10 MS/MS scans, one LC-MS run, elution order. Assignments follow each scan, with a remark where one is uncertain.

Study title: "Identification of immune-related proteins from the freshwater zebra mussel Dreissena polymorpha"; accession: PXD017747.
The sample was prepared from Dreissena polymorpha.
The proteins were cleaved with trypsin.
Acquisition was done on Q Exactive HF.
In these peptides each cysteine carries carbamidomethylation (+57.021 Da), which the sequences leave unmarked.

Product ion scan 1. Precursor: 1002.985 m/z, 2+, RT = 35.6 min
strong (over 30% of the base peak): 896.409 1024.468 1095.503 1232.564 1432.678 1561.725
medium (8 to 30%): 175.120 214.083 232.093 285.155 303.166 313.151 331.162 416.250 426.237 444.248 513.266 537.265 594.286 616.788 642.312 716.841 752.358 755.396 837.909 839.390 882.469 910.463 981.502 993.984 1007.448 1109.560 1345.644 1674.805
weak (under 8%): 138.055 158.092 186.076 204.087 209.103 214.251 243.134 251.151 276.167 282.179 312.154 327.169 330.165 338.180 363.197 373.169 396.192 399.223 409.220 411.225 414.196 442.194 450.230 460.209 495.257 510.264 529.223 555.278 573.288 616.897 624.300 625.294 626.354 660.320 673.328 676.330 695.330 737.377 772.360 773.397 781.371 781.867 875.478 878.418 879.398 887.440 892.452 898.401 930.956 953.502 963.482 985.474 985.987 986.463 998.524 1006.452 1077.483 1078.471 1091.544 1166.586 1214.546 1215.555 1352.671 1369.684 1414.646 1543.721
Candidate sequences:
1. SGSVIESLHAQGSGTGSSSTR, probability 0.75
Labelled peaks: 158.092 = y1-NH3, 175.120 = y1, 209.103 = HA internal, 214.083 = b3-H2O, 232.093 = b3, 243.134 = IE internal, 251.151 = LH internal, 276.167 = y2, 303.166 = a4, 312.154 = IES-H2O internal, 313.151 = b4-H2O, 330.165 = IES internal, 331.162 = b4, 338.180 = SLH internal, 363.197 = y3, 409.220 = SLHA internal, 416.250 = a5, 426.237 = b5-H2O, 444.248 = b5, 450.230 = y4, 537.265 = y5, 555.278 = b11++, 573.288 = b6, 594.286 = y6, 616.788 = y13++, 642.312 = b7-H2O, 660.320 = b7, 673.328 = y14++, 695.330 = y7, 716.841 = y15++, 752.358 = y8, 755.396 = b8-H2O, 772.360 = y16-H2O++, 773.397 = b8, 781.371 = y16++, 781.867 = y16++ 13C, 837.909 = y17++, 839.390 = y9, 882.469 = a9, 887.440 = y18++, 892.452 = b9-H2O, 896.409 = y10, 910.463 = b9, 930.956 = y19++, 953.502 = a10, 963.482 = b10-H2O, 981.502 = b10, 993.984 = p-H2O++, 1006.452 = y11-H2O, 1007.448 = y11-NH3, 1024.468 = y11, 1077.483 = y12-H2O, 1078.471 = y12-NH3, 1091.544 = b11-H2O, 1095.503 = y12, 1109.560 = b11, 1166.586 = b12, 1214.546 = y13-H2O, 1232.564 = y13, 1345.644 = y14, 1432.678 = y15, 1543.721 = y16-H2O, 1561.725 = y16, 1674.805 = y17

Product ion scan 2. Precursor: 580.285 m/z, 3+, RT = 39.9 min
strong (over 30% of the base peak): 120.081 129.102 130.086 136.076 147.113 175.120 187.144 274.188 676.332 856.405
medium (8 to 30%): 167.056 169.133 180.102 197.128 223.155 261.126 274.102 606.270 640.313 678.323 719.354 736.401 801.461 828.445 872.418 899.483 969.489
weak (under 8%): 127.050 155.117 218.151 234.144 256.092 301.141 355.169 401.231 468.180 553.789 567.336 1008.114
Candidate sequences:
1. GDTIGSTHLHLVCGDR picked at isotope +1, probability 0.99
Molecular formula: C71H116N24O25S
Calculated mass: 1736.8264 Da
Share of listed intensity explained: 29%
Labelled peaks: 175.120 = y1, 256.092 = b3-H2O, 274.102 = b3, 553.789 = y9++, 606.270 = y5, 676.332 = y12++, 719.354 = y6, 856.405 = y7, 969.489 = y8

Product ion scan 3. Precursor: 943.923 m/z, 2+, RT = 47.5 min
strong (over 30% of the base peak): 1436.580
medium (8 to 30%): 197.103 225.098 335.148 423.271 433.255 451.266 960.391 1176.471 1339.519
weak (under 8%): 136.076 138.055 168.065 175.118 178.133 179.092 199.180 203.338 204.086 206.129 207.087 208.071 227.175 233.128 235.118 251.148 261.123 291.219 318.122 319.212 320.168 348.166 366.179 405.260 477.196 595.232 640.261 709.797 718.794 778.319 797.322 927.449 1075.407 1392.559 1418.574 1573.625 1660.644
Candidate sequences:
1. LISHPYTDYTTMECR, probability 0.75
Labelled peaks: 136.076 = Y immonium, 175.118 = y1, 197.103 = SH-CO internal, 199.180 = a2, 207.087 = SH-H2O internal, 225.098 = SH internal, 227.175 = b2, 233.128 = PY-CO internal, 235.118 = HP internal, 261.123 = PY internal, 318.122 = y2-NH3, 335.148 = y2, 423.271 = a4, 433.255 = b4-H2O, 451.266 = b4, 477.196 = PYTD internal, 595.232 = y4, 640.261 = PYTDY internal, 709.797 = y11-H2O++, 718.794 = y11++, 778.319 = y12-H2O++, 797.322 = y6, 927.449 = b8, 960.391 = y7, 1075.407 = y8, 1176.471 = y9, 1339.519 = y10, 1418.574 = y11-H2O, 1436.580 = y11, 1573.625 = y12, 1660.644 = y13

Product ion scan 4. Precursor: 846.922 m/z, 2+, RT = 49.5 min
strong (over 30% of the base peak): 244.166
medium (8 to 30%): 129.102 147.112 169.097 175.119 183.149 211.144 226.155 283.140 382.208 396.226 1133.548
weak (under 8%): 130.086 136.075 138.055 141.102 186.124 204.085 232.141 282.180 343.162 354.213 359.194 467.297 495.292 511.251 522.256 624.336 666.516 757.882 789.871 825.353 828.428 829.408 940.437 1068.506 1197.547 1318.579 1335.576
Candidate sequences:
1. IPANVEQGM(+15.99)TIYDPK picked at isotope +1, probability 0.99
Molecular formula: C74H118N18O25S
Calculated mass: 1690.8236 Da
Share of listed intensity explained: 85%
Labelled peaks: 129.102 = y1-H2O, 130.086 = y1-NH3, 136.075 = Y immonium, 141.102 = PA-CO internal, 147.112 = y1, 169.097 = PA internal, 183.149 = a2, 211.144 = b2, 226.155 = y2-H2O, 244.166 = y2, 282.180 = b3, 283.140 = PAN internal, 343.162 = NVE internal, 359.194 = y3, 382.208 = PANV internal, 396.226 = b4, 467.297 = a5, 495.292 = b5, 511.251 = PANVE internal, 522.256 = y4, 624.336 = b6, 757.882 = y14-CH4SO++, 789.871 = y14++, 940.437 = y8, 1068.506 = y9, 1133.548 = y10-CH4SO, 1197.547 = y10

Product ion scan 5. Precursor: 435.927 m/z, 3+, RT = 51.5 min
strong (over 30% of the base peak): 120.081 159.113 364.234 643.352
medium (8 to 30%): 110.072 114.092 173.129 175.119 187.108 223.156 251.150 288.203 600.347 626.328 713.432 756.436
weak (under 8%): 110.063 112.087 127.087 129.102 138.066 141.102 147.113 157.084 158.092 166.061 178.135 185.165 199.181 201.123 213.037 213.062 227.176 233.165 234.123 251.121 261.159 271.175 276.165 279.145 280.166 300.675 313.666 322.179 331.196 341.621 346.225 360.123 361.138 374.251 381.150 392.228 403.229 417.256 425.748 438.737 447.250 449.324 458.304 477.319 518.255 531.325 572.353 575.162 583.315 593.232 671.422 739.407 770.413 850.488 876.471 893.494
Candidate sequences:
1. SVLIHLPEK(+43.01)AR, probability 0.85
Molecular formula: C58H100N18O16
Calculated mass: 1304.7565 Da
Share of listed intensity explained: 59%
Labelled peaks: 110.072 = H immonium, 112.087 = R-NH3 immonium, 158.092 = y1-NH3, 159.113 = a2, 175.119 = y1, 187.108 = b2, 199.181 = LI-CO internal, 223.156 = IH-CO internal, 227.176 = LI internal, 251.150 = IH internal, 313.666 = y5-NH3++, 322.179 = y5++, 364.234 = LIH internal, 417.256 = y3, 438.737 = y7-NH3++, 447.250 = y7++, 477.319 = LIHL internal, 626.328 = y5-NH3, 643.352 = y5, 739.407 = y6-NH3, 756.436 = y6, 876.471 = y7-NH3, 893.494 = y7

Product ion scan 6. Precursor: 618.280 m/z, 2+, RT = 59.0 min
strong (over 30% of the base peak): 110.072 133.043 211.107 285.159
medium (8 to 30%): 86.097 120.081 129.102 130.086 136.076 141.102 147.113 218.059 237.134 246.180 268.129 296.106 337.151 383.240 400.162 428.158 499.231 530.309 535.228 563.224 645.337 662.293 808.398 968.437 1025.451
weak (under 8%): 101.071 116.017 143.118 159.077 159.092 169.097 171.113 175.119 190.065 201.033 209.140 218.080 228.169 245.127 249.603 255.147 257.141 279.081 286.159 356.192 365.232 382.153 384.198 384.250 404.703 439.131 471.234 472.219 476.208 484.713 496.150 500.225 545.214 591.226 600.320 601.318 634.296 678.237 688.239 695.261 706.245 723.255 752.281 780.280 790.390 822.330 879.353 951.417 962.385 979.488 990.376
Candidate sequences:
1. ID(-18.01)GCYDFHVK, probability 0.90
Molecular formula: C56H78N14O16S
Calculated mass: 1234.5441 Da
Share of listed intensity explained: 73%
Labelled peaks: 86.097 = L/I immonium, 110.072 = H immonium, 120.081 = F immonium, 129.102 = y1-H2O, 130.086 = y1-NH3, 133.043 = C(cam) immonium, 136.076 = Y immonium, 147.113 = y1, 190.065 = GC-CO internal, 209.140 = HV-CO internal, 211.107 = b2, 218.059 = GC internal, 228.169 = y2-H2O, 237.134 = HV internal, 246.180 = y2, 268.129 = b3, 365.232 = y3-H2O, 383.240 = y3, 400.162 = a4, 404.703 = y6++, 428.158 = b4, 439.131 = CYD internal, 476.208 = y7-NH3++, 484.713 = y7++, 496.150 = GCYD internal, 499.231 = DFHV internal, 530.309 = y4, 563.224 = a5, 591.226 = b5, 645.337 = y5, 688.239 = b6-H2O, 706.245 = b6, 790.390 = y6-H2O, 808.398 = y6, 962.385 = a8, 968.437 = y7, 990.376 = b8, 1025.451 = y8

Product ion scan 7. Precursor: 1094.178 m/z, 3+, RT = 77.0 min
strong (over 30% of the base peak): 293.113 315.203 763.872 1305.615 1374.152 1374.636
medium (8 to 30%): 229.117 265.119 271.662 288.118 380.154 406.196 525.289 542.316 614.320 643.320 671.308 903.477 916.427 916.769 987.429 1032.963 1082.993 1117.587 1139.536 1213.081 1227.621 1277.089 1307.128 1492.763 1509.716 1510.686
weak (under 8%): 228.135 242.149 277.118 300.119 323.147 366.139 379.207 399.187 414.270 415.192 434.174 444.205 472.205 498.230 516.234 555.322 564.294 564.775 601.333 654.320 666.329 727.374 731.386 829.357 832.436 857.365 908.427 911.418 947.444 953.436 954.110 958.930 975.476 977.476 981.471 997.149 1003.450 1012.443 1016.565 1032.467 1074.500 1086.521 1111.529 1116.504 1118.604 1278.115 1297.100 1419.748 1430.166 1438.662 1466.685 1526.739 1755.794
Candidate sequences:
1. YEIQHGQFLTFTCEPSDVFYFEPNRR, probability 0.75
Labelled peaks: 242.149 = IQ internal, 265.119 = a2, 271.662 = y4++, 277.118 = FE internal, 293.113 = b2, 300.119 = PSD internal, 323.147 = QHG internal, 379.207 = IQH internal, 399.187 = PSDV internal, 406.196 = b3, 525.289 = y4-NH3, 542.316 = y4, 564.775 = y8++, 614.320 = y9++, 643.320 = a5, 654.320 = y5-NH3, 671.308 = b5, 763.872 = y12++, 908.427 = y14++, 958.930 = y15++, 981.471 = y7, 1003.450 = b8, 1032.467 = y16++, 1032.963 = y16++ 13C, 1082.993 = y17++, 1111.529 = y8-NH3, 1139.536 = y18++, 1213.081 = y19++, 1227.621 = y9, 1277.089 = y20++, 1297.100 = y21-NH3++, 1305.615 = y21++, 1374.152 = y22++, 1509.716 = y12-NH3, 1526.739 = y12

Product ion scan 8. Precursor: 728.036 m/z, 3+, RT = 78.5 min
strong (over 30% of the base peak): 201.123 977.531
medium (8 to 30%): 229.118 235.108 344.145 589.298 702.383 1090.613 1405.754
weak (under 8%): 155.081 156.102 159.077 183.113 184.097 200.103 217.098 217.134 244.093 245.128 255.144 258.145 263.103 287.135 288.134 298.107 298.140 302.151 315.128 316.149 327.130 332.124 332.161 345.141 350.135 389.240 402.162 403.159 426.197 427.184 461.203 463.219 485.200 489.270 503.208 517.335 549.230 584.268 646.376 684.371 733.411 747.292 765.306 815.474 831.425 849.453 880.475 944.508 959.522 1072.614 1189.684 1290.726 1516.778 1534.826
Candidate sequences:
1. DIDFSAQDTVLPFSEKLEK, probability 0.99
Molecular formula: C98H152N22O34
Calculated mass: 2181.0841 Da
Share of listed intensity explained: 83%
Peptide ends: one end was not made by the enzyme
Labelled peaks: 159.077 = SA internal, 200.103 = AQ internal, 201.123 = a2, 217.098 = FS-H2O internal, 217.134 = PF-CO internal, 229.118 = b2, 235.108 = FS internal, 244.093 = QD internal, 245.128 = PF internal, 258.145 = y2-H2O, 263.103 = DF internal, 287.135 = SAQ internal, 315.128 = AQD internal, 316.149 = a3, 327.130 = QDT-H2O internal, 332.124 = DFS-H2O internal, 332.161 = PFS internal, 344.145 = b3, 345.141 = QDT internal, 350.135 = DFS internal, 389.240 = y3, 402.162 = SAQD internal, 461.203 = PFSE internal, 463.219 = IDFS internal, 489.270 = y8++, 517.335 = y4, 589.298 = PFSEK internal, 646.376 = y5, 702.383 = PFSEKL internal, 733.411 = y6, 880.475 = y7, 959.522 = y8-H2O, 977.531 = y8, 1090.613 = y9, 1189.684 = y10, 1290.726 = y11, 1405.754 = y12, 1516.778 = y13-NH3

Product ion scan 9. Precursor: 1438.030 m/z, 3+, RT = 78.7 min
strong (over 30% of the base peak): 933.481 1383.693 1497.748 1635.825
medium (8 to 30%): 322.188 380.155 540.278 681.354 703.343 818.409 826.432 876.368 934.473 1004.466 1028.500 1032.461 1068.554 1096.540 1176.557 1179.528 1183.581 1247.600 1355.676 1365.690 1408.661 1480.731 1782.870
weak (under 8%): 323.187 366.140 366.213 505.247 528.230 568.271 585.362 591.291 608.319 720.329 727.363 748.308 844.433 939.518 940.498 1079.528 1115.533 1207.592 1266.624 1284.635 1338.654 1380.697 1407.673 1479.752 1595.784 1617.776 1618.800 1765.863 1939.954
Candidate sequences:
1. LHAPNGHVLEDTVNPPWM(+15.99)GYQGVFPGTGVQYPLDQNLPH picked at isotope +1, probability 0.75
2. LHAPNGHVLEDTVNPPW(+15.99)MGYQGVFPGTGVQYPLDQNLPH picked at isotope +1, probability 0.10
Positional isomers that this scan does not fully resolve.
Labelled peaks (first sequence): 322.188 = b3, 366.213 = y3, 528.230 = PPWM(+15.99) internal, 540.278 = PGTGVQ internal, 568.271 = PLDQN internal, 591.291 = y5-NH3, 608.319 = y5, 681.354 = PLDQNL internal, 727.363 = b7, 748.308 = PPWM(+15.99)GY internal, 818.409 = y15++, 826.432 = b8, 933.481 = y8, 939.518 = b9, 1004.466 = b18-NH3++, 1068.554 = b10, 1079.528 = y9-NH3, 1096.540 = y9, 1115.533 = y20++, 1183.581 = b11, 1207.592 = y10-NH3, 1266.624 = b12-H2O, 1284.635 = b12, 1338.654 = b24++, 1365.690 = b13-H2O, 1380.697 = y12, 1383.693 = b13, 1407.673 = y25++, 1479.752 = b14-H2O, 1480.731 = b14-NH3, 1497.748 = b14, 1618.800 = y15-NH3, 1635.825 = y15, 1765.863 = y16-NH3, 1782.870 = y16

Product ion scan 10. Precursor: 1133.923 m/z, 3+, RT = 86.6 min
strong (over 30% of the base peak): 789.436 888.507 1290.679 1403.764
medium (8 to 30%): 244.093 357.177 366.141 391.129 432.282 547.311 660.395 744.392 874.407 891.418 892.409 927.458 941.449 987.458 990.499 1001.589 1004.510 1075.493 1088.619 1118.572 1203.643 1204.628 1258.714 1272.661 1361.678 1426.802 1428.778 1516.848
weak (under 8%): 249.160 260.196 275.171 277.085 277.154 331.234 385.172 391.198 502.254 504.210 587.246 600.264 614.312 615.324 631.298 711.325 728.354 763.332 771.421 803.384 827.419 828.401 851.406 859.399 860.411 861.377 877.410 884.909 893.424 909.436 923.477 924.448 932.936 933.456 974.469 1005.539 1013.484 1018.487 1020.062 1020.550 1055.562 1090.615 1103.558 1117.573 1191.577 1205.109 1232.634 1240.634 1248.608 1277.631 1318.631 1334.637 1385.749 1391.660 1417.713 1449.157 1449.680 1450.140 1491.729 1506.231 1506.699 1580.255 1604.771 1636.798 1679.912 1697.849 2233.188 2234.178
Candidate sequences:
1. INEM(+15.99)TSSLVKLENENYLISDSLVELDTALK picked at isotope +2, probability 0.55
2. INEM(+15.99)TSSLVKLEN(+0.98)ENYLISDSLVELDTALK picked at isotope +1, probability 0.30
3. INEM(+15.99)TSSLVKLENEN(+0.98)YLISDSLVELDTALK picked at isotope +1, probability 0.15
A deamidated peptide is hard to tell from a heavier isotope of the unmodified one.
Labelled peaks (first sequence): 244.093 = NE internal, 249.160 = YL-CO internal, 260.196 = y2, 277.085 = EM(+15.99) internal, 277.154 = YL internal, 331.234 = y3, 357.177 = b3, 391.129 = NEM(+15.99) internal, 391.198 = NYL internal, 432.282 = y4, 504.210 = b4, 547.311 = y5, 587.246 = b5-H2O, 660.395 = y6, 771.421 = y7-H2O, 789.436 = y7, 851.406 = b15-NH3++, 888.507 = y8, 892.409 = b8, 932.936 = b16-NH3++, 941.449 = b16++, 1001.589 = y9, 1088.619 = y10, 1203.643 = y11, 1272.661 = y12-H2O, 1290.679 = y12, 1385.749 = y13-H2O, 1403.764 = y13, 1417.713 = b25-NH3++, 1516.848 = y14, 1604.771 = b14, 1679.912 = y15